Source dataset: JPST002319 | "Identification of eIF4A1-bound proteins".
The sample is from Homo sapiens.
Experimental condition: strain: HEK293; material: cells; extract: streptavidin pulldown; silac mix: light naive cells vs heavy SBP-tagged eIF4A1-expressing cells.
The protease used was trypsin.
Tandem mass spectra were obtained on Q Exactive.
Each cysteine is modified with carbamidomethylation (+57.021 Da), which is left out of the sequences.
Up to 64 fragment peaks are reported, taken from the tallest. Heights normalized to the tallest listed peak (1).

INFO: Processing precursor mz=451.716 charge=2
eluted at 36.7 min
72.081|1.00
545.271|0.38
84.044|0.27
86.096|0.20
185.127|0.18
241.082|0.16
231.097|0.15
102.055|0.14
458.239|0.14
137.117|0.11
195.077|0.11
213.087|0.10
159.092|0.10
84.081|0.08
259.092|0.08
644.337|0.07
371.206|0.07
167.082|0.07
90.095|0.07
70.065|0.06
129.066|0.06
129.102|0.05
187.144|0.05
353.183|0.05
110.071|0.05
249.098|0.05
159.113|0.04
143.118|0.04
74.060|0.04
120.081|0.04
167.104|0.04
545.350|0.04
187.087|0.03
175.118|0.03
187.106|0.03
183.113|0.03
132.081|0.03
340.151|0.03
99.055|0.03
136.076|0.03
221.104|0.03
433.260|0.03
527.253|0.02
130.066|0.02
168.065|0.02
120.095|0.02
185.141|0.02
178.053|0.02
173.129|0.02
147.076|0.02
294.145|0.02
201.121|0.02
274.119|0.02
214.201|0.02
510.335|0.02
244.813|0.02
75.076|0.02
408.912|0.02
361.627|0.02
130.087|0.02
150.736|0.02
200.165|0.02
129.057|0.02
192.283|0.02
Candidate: EEVSSWR[Label:13C(6)15N(4)]
Conf.: very high, 99%
Other contenders: nothing close
Mods: a heavy SILAC label on R7 | Elemental formula: C32[13C]6H57N7[15N]4O14 | Theoretical neutral mass: 901.4169 Da | Share of listed intensity explained: 59% | From protein: Eukaryotic translation initiation factor 3 subunit A (EIF3A, Q14152) | Organism: Homo sapiens | Neutral mass: 901.417 Da | Residues whose order the peaks leave open: none
Fragment matches: 185.13 [y1] | 371.21 [y2] | 458.24 [y3] | 545.27 [y4] | 644.34 [y5] | 259.09 [b2] | 241.08 [b2-18] | 340.15 [b3-18] | 102.06 [a1] | 231.10 [a2] | 159.11 [VS-28 internal] | 187.11 [VS internal] | 274.12 [SW internal] | 72.08 [imm V] | 84.04 [imm E-18] | 159.09 [imm W]